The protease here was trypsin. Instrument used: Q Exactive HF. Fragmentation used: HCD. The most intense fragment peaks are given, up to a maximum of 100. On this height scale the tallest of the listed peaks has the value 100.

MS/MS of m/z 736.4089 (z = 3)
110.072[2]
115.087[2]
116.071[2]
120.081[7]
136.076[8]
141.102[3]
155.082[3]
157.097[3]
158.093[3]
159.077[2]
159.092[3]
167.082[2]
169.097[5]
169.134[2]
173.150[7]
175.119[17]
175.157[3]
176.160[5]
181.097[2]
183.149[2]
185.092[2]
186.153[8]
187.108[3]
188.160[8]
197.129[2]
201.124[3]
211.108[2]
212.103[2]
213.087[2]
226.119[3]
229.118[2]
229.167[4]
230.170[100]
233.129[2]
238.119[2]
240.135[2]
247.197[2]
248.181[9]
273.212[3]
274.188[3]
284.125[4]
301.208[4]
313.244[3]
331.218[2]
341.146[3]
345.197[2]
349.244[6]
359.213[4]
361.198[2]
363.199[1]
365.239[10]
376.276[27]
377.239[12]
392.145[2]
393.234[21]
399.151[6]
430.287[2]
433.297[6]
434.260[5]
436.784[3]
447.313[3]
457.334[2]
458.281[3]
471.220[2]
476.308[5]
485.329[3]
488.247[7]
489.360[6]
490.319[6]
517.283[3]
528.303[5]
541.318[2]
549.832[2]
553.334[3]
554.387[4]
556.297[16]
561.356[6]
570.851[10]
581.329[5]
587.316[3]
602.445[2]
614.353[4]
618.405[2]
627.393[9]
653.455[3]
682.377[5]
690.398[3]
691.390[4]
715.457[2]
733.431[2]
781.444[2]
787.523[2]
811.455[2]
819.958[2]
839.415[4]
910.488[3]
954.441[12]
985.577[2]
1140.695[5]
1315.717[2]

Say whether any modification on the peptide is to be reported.
Yes - a TMT 6/10/11-plex tag on the N-terminus and a TMT 6/10/11-plex tag on K10.

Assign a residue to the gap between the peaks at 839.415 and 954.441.
Gap: 115.026 | Match: aspartate (D) | Residue mass: 115.027

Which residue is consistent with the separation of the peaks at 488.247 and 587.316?
Gap 99.069: valine (V), residue mass 99.068.

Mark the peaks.
230.170: whole tag, 393.234: b1, 175.119: y1, 556.297: b2, 954.441: b6, 570.851: y8++, 365.239: a1, 627.393: y9++, 136.076: imm(Y), 488.247: y4, 399.151: int(PADD), 528.303: a2, 1140.695: y8, 554.387: int(PVK(tmt)), 839.415: b5, 284.125: int(PAD), 158.093: y1-NH3, 653.455: int(PVK(tmt)V), 587.316: y5, 471.220: y4-NH3

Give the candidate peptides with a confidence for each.
(tmt)-YYPADDIPVK(tmt)VPSER (near certain)

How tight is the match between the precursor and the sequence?
Against the calculated m/z of 736.4086, the error is +0.4 ppm.

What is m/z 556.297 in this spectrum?
For m/z 556.297, the assignment is b2: the first 2 residues (YY), charge 1+.

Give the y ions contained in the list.
y1, y4, y5, y8 and y9.

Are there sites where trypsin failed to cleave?
The missed-cleavage count is 1, with no cut after K10.